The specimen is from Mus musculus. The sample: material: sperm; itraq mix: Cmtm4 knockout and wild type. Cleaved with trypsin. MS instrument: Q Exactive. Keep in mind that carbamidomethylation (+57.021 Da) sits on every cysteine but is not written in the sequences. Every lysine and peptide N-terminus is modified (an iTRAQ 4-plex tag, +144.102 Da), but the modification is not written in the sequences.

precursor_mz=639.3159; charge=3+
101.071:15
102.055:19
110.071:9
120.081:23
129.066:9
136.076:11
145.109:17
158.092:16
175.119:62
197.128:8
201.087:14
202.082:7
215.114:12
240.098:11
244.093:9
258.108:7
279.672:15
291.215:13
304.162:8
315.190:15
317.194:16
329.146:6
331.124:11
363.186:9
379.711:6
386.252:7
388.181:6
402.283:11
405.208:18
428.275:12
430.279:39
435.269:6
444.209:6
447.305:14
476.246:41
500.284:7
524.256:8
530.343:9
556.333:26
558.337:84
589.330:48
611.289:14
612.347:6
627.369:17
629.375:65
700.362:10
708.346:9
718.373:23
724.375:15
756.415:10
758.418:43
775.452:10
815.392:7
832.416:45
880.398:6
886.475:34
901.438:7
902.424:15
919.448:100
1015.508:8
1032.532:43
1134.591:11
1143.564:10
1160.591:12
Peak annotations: {"y1+": 175.119, "y4+": 524.256, "y5+": 611.289, "y6+": 724.375, "b4+": 708.346, "b6+": 880.398, "y1-NH3+": 158.092, "imm. Q": 101.071, "imm. H": 110.071, "imm. Y": 136.076, "intact tag": 145.109}
Sequence: VYWDN[Deamidated]GAQIISPHDR
Confidence: moderate
Alternative assignments: none in contention
Observed mass: 1914.926 Da